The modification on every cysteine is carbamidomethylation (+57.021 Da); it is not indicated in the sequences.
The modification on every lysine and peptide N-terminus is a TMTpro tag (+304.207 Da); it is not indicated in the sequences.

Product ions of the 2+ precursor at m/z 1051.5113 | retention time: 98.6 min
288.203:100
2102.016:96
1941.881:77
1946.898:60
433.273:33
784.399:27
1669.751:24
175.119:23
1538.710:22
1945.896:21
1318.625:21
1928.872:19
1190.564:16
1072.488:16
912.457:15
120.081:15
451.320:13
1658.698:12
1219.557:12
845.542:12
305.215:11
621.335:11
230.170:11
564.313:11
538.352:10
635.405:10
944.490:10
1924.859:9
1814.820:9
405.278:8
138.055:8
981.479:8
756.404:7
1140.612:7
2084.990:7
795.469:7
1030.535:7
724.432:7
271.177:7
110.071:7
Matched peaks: 175.119 is y1, 288.203 is y2, 1030.535 is y8, 1190.564 is y9, 1538.710 is y12, 1669.751 is y13, 433.273 is b1, 564.313 is b2, 621.335 is b3, 784.399 is b4, 912.457 is b5, 1072.488 is b6, 1219.557 is b7, 1318.625 is b8, 1814.820 is b12, 271.177 is y2-NH3, 405.278 is a1, 756.404 is a4, 2102.016 is precursor, 120.081 is immonium F, 305.215 is intact tag
Ranked matches:
1. QMGYQCFVSFFDLR | 0.99
Modifications: only the fixed ones
Molecular formula: C90[13C]7H141N21[15N]2O25S2
Calculated monoisotopic mass: 2101.0086 Da
Precursor mass error: -0.3 ppm
Matched intensity: 61%
Bond coverage: 10 of 13
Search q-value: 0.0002
Source protein: Eukaryotic translation initiation factor 3 subunit I (Eif3i, B0BNA7)
Protein's organism: Rattus norvegicus
Observed mass: 2101.008 Da
Residues whose order the peaks leave open: S9-D12

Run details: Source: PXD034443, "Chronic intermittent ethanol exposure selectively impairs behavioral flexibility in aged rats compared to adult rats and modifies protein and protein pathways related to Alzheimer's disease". In terms of species, the sample is from Rattus norvegicus. Conditions of this sample: material: hippocampus; time: young adult (8 weeks old at start); tmt mix: ethanol gavage and water gavage rats; fraction: 16. The digesting enzyme was trypsin. Mass spectrometer used: Q Exactive HF.